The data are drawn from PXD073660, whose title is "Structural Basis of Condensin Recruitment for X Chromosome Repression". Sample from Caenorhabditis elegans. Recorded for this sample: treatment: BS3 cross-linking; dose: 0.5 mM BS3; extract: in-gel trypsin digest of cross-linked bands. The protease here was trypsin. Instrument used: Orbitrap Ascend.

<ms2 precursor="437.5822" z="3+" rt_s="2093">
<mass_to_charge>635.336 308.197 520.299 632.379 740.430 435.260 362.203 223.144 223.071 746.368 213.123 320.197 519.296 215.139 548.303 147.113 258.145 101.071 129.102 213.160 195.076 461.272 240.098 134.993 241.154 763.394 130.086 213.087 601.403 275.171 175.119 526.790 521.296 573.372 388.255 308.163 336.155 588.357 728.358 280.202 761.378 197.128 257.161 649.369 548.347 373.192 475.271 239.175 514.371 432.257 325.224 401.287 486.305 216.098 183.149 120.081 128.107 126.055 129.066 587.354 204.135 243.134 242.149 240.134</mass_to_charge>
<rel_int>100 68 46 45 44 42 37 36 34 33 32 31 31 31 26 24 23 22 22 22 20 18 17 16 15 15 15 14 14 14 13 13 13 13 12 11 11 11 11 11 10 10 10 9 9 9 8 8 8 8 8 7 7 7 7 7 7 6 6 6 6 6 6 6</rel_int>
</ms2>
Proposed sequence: (+26)-LTPPLQSSVSQK (prob. 0.85)
Mods: an acetaldehyde adduct on the N-terminus; Calculated mass: 1309.7242 Da; Backbone bonds with an ion: 9 of 11; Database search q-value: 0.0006; Source protein: Condensin complex subunit dpy-26 (dpy-26, G5EGE9); Observed mass: 1309.725 Da; Order taken from the database: L1-T2
Ions assigned: 101.071 Q immonium | 129.102 y1-H2O | 130.086 y1-NH3 | 147.113 y1 | 213.160 a2 | 223.144 b2-H2O | 241.154 b2 | 257.161 y2-H2O | 258.145 y2-NH3 | 275.171 y2 | 308.197 internal PPL | 320.197 b3-H2O | 362.203 y3 | 373.192 y7-H2O 2+ | 435.260 b4 | 461.272 y4 | 526.790 y10-H2O 2+ | 548.303 y5 | 548.347 b5 | 635.336 y6 | 746.368 y7-NH3 | 763.394 y7